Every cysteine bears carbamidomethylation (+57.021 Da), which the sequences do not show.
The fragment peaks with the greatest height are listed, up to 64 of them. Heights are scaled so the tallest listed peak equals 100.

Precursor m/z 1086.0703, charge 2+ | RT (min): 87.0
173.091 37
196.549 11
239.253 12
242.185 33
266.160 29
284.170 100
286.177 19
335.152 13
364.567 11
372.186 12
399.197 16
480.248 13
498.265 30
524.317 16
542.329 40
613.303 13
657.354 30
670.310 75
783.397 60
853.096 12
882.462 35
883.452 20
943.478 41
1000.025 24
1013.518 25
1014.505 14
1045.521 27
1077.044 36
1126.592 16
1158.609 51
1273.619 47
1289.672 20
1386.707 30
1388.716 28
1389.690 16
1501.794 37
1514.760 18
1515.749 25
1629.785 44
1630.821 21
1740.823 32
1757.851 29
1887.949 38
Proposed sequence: TALKQDQLDLYVIGDVDHK [99%]
PTMs: none; Mass error: -0.4 ppm; Cleavages seen: 16 of 18; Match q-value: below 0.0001; Taxon: Bacillus atrophaeus; Observed mass: 2170.126 Da; Stretches of unproven order: T1-A2, H18-K19
Fragment annotation: 173.091 = b2+, 242.185 = int LK, 266.160 = y2-H2O+, 284.170 = y2+, 286.177 = b3+, 372.186 = int KQD, 399.197 = y3+, 480.248 = y4-H2O+, 498.265 = y4+, 524.317 = b5-H2O+, 542.329 = b5+, 613.303 = y5+, 657.354 = b6+, 670.310 = y6+, 783.397 = y7+, 882.462 = y8+, 943.478 = y16++, 1000.025 = y17++, 1013.518 = b9+, 1045.521 = y9+, 1077.044 = parent-H2O++, 1126.592 = b10+, 1158.609 = y10+, 1273.619 = y11+, 1289.672 = b11+, 1386.707 = y12+, 1388.716 = b12+, 1501.794 = b13+, 1514.760 = y13+, 1629.785 = y14+, 1740.823 = y15-NH3+, 1757.851 = y15+, 1887.949 = b17+

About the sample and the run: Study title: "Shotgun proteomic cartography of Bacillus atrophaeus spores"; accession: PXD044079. Origin (species): Bacillus atrophaeus ATCC 9372. Recorded for this sample: strain: ATCC 9372; material: spores; extract: SDS-PAGE single band, trypsin digest. The digestion used trypsin. Tandem mass spectra were obtained on Q Exactive HF.